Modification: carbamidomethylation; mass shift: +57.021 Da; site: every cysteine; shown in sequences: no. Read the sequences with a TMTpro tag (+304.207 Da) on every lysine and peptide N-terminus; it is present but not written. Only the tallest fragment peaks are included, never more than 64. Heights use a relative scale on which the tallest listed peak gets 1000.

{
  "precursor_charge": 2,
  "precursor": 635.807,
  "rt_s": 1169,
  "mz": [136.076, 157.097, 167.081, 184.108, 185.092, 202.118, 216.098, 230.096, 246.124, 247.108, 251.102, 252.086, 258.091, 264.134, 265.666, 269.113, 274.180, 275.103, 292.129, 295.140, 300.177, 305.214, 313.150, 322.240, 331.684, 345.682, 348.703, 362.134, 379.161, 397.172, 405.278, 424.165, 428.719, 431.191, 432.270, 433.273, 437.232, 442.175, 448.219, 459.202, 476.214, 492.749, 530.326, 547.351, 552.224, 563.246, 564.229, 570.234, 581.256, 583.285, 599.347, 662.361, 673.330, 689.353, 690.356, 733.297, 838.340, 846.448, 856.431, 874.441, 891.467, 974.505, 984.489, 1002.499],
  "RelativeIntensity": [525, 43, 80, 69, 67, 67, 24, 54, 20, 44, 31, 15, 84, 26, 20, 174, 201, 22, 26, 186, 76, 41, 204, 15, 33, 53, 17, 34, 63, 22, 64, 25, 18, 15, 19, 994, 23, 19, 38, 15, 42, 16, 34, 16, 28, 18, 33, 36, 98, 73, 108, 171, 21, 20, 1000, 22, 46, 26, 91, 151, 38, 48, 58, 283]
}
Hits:
- QPCPSQYS | 98%
Calculated mass: 1269.5984 Da
Backbone bonds with an ion: 5 of 7
Neutral mass: 1269.599 Da
Termini: one end was not made by the enzyme
Order not fixed by the main ion series: P4-S5, Y7-S8
Matched peaks: imm. Y (136.076), int. PS-CO (157.097), int. PS-H2O (167.081), int. PS (185.092), int. SQ (216.098), int. PC-CO (230.096), y2-H2O (251.102), int. PC (258.091), int. QY-CO (264.134), y2 (269.113), int. QY (292.129), int. PSQ-H2O (295.140), tag ion (305.214), int. PSQ (313.150), y3-H2O (379.161), y3 (397.172), a1 (405.278), b1 (433.273), int. PCPS (442.175), int. PSQY (476.214), b2 (530.326), y5-H2O (563.246), y5-NH3 (564.229), int. PCPSQ (570.234), y5 (581.256), a3 (662.361), b3-NH3 (673.330), b3 (690.356), int. PCPSQY (733.297), y7 (838.340), a5 (846.448), b5-H2O (856.431), b5 (874.441), a6 (974.505), b6-H2O (984.489), b6 (1002.499)

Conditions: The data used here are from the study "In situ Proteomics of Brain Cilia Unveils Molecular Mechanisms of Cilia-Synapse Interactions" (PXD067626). Material from Mus musculus was analysed. The sample: extract: streptavidin-enriched biotinylated proteins; fraction: fraction 3. The digestion used trypsin. The fragments were produced by HCD.